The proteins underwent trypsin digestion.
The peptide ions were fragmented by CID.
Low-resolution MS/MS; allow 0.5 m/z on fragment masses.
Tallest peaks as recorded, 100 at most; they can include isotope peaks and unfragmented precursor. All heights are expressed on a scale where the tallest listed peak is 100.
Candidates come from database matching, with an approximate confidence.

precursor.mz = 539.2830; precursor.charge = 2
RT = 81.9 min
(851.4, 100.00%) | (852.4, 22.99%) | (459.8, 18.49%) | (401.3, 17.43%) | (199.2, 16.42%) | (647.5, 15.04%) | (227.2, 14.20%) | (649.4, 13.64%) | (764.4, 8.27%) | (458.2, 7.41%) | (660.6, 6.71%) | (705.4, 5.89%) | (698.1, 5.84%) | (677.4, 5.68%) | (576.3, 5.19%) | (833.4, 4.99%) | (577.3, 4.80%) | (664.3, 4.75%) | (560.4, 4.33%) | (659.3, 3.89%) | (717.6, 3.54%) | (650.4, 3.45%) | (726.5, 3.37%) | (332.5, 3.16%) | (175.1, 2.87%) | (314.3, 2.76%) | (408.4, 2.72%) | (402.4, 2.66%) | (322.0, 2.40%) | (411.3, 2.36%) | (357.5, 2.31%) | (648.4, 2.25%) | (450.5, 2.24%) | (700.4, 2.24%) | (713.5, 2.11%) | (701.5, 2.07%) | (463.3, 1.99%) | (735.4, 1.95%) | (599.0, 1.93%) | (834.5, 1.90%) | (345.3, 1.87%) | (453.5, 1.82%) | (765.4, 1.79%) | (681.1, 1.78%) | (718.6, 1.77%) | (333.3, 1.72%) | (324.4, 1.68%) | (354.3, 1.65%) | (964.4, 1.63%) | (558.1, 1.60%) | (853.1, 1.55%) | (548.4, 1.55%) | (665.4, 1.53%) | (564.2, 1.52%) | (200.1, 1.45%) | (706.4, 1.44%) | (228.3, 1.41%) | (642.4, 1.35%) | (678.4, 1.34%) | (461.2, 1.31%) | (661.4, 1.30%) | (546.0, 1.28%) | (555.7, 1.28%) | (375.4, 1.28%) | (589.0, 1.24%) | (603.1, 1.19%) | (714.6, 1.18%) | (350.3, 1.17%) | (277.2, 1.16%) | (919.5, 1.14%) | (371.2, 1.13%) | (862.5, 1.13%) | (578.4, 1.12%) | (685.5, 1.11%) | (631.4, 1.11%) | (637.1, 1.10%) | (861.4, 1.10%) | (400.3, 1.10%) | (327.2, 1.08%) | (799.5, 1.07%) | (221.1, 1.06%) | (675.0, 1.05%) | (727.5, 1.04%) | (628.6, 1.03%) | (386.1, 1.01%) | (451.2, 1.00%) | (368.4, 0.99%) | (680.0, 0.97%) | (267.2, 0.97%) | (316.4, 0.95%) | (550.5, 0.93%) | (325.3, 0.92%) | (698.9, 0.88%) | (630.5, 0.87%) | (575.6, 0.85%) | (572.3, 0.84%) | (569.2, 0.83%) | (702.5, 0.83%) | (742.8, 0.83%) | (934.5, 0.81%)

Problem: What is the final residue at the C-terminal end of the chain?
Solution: Arginine (R).

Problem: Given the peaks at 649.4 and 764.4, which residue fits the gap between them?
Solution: The difference is 115.0, which corresponds to aspartate (D), residue mass 115.0.

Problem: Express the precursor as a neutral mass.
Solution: The value is 1076.551 Da, the product of (m/z − 1.00728) and 2.

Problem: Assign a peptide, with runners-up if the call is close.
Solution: LISDFTPER - 99%

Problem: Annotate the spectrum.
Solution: y7 851.4, y7 iso1 852.4, y3 401.3, a2 199.2, b2 227.2, y5 649.4, y6 764.4, b6 677.4, b5 576.3, y7-H2O 833.4, b6-H2O 659.3, y5 iso1 650.4, y1 175.1, b3 314.3, y3 iso1 402.4, b4-H2O 411.3, y7-H2O iso1 834.5, y6 iso1 765.4, b6 iso1 678.4

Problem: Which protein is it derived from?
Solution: Penicillin-binding protein 1A (B9G79_17495, A0A1Z3NCN7, Bdellovibrio bacteriovorus), residues 338 to 346; number of other genes with the same peptide: 2.

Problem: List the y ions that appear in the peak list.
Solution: y1, y3, y5, y6 and y7.